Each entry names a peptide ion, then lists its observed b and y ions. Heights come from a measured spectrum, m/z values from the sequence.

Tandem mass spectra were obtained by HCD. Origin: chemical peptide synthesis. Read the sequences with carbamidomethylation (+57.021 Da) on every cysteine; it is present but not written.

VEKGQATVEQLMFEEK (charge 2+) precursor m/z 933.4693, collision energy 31
BEGIN PEAKS
147.113 12 y1
229.118 13 b2
276.155 22 y2
357.213 8 b3
405.198 18 y3
414.235 15 b4
535.777 3 b10²⁺
542.293 17 b5
552.266 41 y4
592.320 1 b11²⁺
613.330 20 b6
683.307 29 y5
714.378 13 b7
796.391 20 y6
813.446 10 b8
819.414 100 y14²⁺
883.935 15 y15²⁺
924.450 40 y7
942.489 7 b9
1053.492 33 y8
1070.548 6 b10
1152.561 22 y9
1183.632 7 b11
1253.608 38 y10
1314.672 7 b12
1324.645 37 y11
1452.704 7 y12
1461.741 3 b13
1509.725 37 y13
1590.783 4 b14
1637.820 4 y14
END PEAKS

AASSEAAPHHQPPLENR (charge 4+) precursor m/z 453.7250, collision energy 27
BEGIN PEAKS
143.081 60 b2
175.119 4 y1
230.114 5 b3
289.162 18 y2
314.674 7 y5²⁺
363.201 55 y6²⁺
408.879 9 y10³⁺
418.204 28 y3
432.558 3 y11³⁺
446.188 7 b5
456.237 5 y12³⁺
480.220 1 b10²⁺
495.759 16 y8²⁺
499.252 4 y13³⁺
517.225 4 b6
528.262 21 y14³⁺
531.289 17 y4
544.249 7 b11²⁺
557.273 26 y15³⁺
564.289 19 y9²⁺
580.952 4 y16³⁺
588.262 1 b7
592.776 1 b12²⁺
612.815 95 y10²⁺
628.341 41 y5
648.334 37 y11²⁺
683.852 100 y12²⁺
725.394 76 y6
748.374 65 y13²⁺
791.890 32 y14²⁺
835.406 5 y15²⁺
853.453 14 y7
990.512 10 y8
1127.570 2 y9
1224.623 1 y10
END PEAKS

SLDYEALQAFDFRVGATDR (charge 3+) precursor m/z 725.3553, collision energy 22
BEGIN PEAKS
175.119 2 y1
201.123 23 b2
316.150 28 b3
387.714 1 y7²⁺
461.249 8 y8²⁺
479.214 5 b4
518.762 9 y9²⁺
519.252 6 y5
592.296 13 y10²⁺
608.256 8 b5
618.321 1 y6
627.815 22 y11²⁺
679.293 8 b6
691.844 39 y12²⁺
748.386 39 y13²⁺
778.873 1 b13²⁺
783.905 64 y14²⁺
792.377 5 b7
828.407 1 b14²⁺
848.426 54 y15²⁺
892.436 1 b16²⁺
929.958 37 y16²⁺
987.471 100 y17²⁺
991.473 3 b9
1044.013 1 y18²⁺
1138.542 1 b10
1253.568 1 b11
END PEAKS

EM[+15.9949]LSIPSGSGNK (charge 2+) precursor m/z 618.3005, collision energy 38
BEGIN PEAKS
147.113 12 y1
261.156 4 y2
277.085 25 b2
318.177 5 y3
323.661 3 y7²⁺
390.169 5 b3
405.209 7 y4
462.231 12 y5
477.201 2 b4
549.263 12 y6
646.315 100 y7
759.400 11 y8
846.432 13 y9
959.516 10 y10
END PEAKS

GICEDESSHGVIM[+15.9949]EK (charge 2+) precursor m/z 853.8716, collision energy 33
BEGIN PEAKS
147.113 45 y1
171.113 28 b2
276.155 52 y2
331.143 85 b3
423.191 100 y3
460.186 12 b4
536.275 73 y4
566.769 11 y10²⁺
624.282 13 y11²⁺
635.343 14 y5
688.804 12 y12²⁺
692.365 87 y6
768.819 89 y13²⁺
825.361 19 y14²⁺
829.424 73 y7
916.456 35 y8
1003.488 61 y9
1015.379 27 b9
1072.400 37 b10
1132.530 25 y10
1171.468 67 b11
1247.557 51 y11
1284.552 45 b12
1376.600 40 y12
1536.630 17 y13
END PEAKS

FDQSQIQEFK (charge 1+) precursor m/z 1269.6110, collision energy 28
BEGIN PEAKS
147.113 3 y1
263.103 5 b2
294.181 16 y2
391.161 28 b3
423.224 11 y3
478.193 14 b4
551.282 100 y4
606.252 52 b5
664.366 67 y5
719.336 48 b6
792.425 20 y6
847.394 21 b7
879.457 28 y7
976.437 35 b8
1007.516 50 y8
1122.543 6 y9
1123.505 14 b9
END PEAKS

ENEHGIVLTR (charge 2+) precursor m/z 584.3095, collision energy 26
BEGIN PEAKS
175.119 12 y1
244.093 10 b2
276.167 10 y2
373.135 7 b3
389.251 23 y3
398.245 68 y7²⁺
462.767 21 y8²⁺
488.319 34 y4
510.194 17 b4
519.788 26 y9²⁺
567.216 6 b5
601.403 15 y5
658.425 100 y6
680.300 14 b6
779.368 9 b7
795.484 40 y7
892.452 7 b8
924.526 14 y8
END PEAKS

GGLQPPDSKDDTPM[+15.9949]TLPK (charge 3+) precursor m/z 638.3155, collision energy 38
BEGIN PEAKS
115.050 1 b2
147.113 15 y1
228.134 39 b3
244.166 100 y2
351.696 2 y6²⁺
356.193 6 b4
357.250 7 y3
458.297 3 y4
624.811 2 y11²⁺
702.385 9 y6
730.851 10 y13²⁺
779.377 13 y14²⁺
803.433 7 y7
918.460 5 y8
1033.487 5 y9
1248.614 2 y11
END PEAKS

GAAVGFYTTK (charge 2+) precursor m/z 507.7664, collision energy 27
BEGIN PEAKS
129.066 14 b2
147.113 1 y1
200.103 39 b3
248.160 3 y2
299.171 8 b4
349.208 4 y3
356.193 1 b5
408.219 5 y7²⁺
443.737 2 y8²⁺
503.261 1 b6
512.271 6 y4
659.340 9 y5
716.361 100 y6
815.430 28 y7
886.467 16 y8
END PEAKS

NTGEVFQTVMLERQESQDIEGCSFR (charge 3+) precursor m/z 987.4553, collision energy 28
BEGIN PEAKS
175.119 5 y1
216.098 40 b2
273.119 9 b3
402.162 32 b4
501.230 13 b5
626.271 12 y5
755.314 10 y6
806.363 12 y13²⁺
868.398 18 y7
870.884 13 y14²⁺
927.426 22 y15²⁺
992.946 37 y16²⁺
1042.480 29 y17²⁺
1093.004 45 y18²⁺
1111.484 6 y9
1157.034 52 y19²⁺
1198.516 16 y10
1230.568 100 y20²⁺
1280.102 46 y21²⁺
1344.623 20 y22²⁺
1373.134 40 y23²⁺
END PEAKS

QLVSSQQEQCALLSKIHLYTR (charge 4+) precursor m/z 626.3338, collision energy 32
BEGIN PEAKS
175.119 15 y1
242.150 32 b2
276.167 7 y2
341.218 19 b3
345.190 9 y5²⁺
401.732 5 y6²⁺
415.256 7 y10³⁺
428.250 7 b4
439.230 20 y3
465.780 13 y7²⁺
492.278 8 y12³⁺
509.296 39 y8²⁺
515.282 4 b5
552.314 30 y4
565.838 60 y9²⁺
577.979 5 y14³⁺
620.665 7 y15³⁺
622.380 58 y10²⁺
643.341 10 b6
657.898 68 y11²⁺
663.351 10 y16³⁺
689.373 50 y5
692.362 9 y17³⁺
721.372 14 y18³⁺
737.914 100 y12²⁺
754.395 16 y19³⁺
771.400 10 b7
801.943 53 y13²⁺
802.457 68 y6
866.464 52 y14²⁺
900.442 9 b8
930.493 35 y15²⁺
994.523 4 y16²⁺
1017.584 28 y8
1038.039 7 y17²⁺
1081.555 8 y18²⁺
1130.668 17 y9
1243.752 8 y10
END PEAKS

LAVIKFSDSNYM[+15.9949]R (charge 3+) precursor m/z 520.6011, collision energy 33
BEGIN PEAKS
175.119 22 y1
185.128 75 b2
284.197 18 b3
322.154 5 y2
485.218 22 y3
582.261 95 y9²⁺
599.261 14 y4
638.803 38 y10²⁺
686.293 36 y5
688.337 27 y11²⁺
723.856 47 y12²⁺
801.320 17 y6
874.503 20 b8
888.352 59 y7
1035.420 100 y8
1163.515 29 y9
END PEAKS